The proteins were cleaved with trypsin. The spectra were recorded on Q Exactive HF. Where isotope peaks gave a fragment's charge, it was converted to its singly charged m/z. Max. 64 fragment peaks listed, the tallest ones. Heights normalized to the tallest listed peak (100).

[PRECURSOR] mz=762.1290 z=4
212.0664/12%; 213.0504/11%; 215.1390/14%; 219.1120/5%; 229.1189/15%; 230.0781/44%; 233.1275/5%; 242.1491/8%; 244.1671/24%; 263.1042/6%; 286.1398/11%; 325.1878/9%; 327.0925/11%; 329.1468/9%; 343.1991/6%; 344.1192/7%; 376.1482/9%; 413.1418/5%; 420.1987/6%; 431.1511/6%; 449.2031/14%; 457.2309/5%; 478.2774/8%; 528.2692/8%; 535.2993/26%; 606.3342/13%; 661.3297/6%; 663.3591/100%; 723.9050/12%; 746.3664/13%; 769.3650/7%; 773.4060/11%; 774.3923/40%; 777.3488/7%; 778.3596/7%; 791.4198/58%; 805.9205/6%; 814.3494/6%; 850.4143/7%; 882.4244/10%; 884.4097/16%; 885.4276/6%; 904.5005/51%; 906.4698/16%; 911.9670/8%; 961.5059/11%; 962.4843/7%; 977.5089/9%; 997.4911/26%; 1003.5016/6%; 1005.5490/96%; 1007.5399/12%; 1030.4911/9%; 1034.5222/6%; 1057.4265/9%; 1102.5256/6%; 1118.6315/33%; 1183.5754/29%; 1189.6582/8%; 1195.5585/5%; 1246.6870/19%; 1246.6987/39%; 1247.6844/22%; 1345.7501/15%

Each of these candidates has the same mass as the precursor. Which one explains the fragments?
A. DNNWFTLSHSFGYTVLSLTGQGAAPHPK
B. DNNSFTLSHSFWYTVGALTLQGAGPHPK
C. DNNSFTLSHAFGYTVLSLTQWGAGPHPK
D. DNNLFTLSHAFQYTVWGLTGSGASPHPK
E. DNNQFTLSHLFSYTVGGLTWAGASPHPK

Choose B, DNNSFTLSHSFWYTVGALTLQGAGPHPK.

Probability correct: 99%
Ions assigned:
ion	m/z
b2-H2O	212.0664
b2-NH3	213.0504
internal-TL	215.1390
b2	230.0781
internal-LQ	242.1491
y2	244.1671
internal-TLQ-H2O	325.1878
b3-NH3	327.0925
internal-TLQ	343.1991
b3	344.1192
b4-H2O	413.1418
b4	431.1511
y4	478.2774
y5	535.2993
y6	606.3342
y7	663.3591
y15++	723.9050
y8-NH3	774.3923
y8	791.4198
y9	904.5005
y27+++	977.5089
y10	1005.5490
y11	1118.6315
b21-NH3++	1183.5754
y12	1189.6582
y13	1246.6870
y13 13C	1247.6844
y14	1345.7501